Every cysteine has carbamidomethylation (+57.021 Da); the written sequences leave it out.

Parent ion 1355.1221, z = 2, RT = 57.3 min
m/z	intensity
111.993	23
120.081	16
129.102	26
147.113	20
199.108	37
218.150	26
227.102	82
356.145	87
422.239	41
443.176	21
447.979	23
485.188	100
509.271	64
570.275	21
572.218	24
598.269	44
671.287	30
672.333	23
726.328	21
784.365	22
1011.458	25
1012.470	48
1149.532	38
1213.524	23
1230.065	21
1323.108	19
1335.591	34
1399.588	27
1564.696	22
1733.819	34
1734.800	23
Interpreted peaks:
Imm-F: 120.081
y1-H2O: 129.102
y1: 147.113
y2: 218.150
internal PEE: 356.145
y4: 422.239
internal SPEE: 443.176
internal PEEE: 485.188
y5: 509.271
internal PEEEL: 598.269
b6: 671.287
y6: 672.333
internal PEEELQ: 726.328
b7: 784.365
y19-NH3++: 1011.458
y10-CH4SO: 1012.470
y11-CH4SO: 1149.532
y11: 1213.524
y13-CH4SO: 1335.591
y13: 1399.588
y17-CH4SO: 1733.819
Proposed peptide: VSPEEELQGLDIGEHGM(ox)EAYSGFAK
Estimated confidence: 90%
Mods: oxidation on M17; Molecular formula: C117H177N29O43S; Calculated mass: 2708.2276 Da; Mass error: +0.8 ppm; Bond coverage: 9 of 24; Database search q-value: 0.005; Neutral mass: 2708.230 Da; Order not shown by the fragments: V1-E6, Q8-I12, G13-E14, H15-A19, G22-F23

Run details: Material from Synechococcus elongatus PCC 7942 = FACHB-805 was analysed. Experimental condition: strain: PCC 7942; material: isolated thylakoid membranes; genotype: wild type; medium: BG11; treatment: growth light (40 µmol photons m-2 s-1); time: 14 days. Proteins were digested with trypsin. Instrument: Q Exactive.